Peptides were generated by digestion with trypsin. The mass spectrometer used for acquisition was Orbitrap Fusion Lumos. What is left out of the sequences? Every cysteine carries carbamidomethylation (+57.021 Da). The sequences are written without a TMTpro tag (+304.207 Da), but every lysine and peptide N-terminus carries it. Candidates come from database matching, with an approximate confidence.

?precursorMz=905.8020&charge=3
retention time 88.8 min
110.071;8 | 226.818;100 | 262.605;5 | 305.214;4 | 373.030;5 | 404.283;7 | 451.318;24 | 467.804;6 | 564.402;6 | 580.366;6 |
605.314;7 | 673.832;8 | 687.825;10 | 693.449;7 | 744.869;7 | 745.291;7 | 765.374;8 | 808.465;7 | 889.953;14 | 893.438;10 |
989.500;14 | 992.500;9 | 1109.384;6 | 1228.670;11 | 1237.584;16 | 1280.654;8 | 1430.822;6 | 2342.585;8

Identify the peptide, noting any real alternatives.
VDMDQVMNHLFATTDLEK - 99%

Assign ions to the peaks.
y1	451.32
y2	580.37
y3	693.45
y4	808.47
y8	1228.67
b1	404.28
b4	765.37
b5	893.44
b6	992.50
b8	1237.58
b9++	687.83
imm(H)	110.07
tag ion	305.21

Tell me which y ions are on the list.
y1, y2, y3, y4 and y8.

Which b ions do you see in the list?
b1, b4, b5, b6, b8 and b9.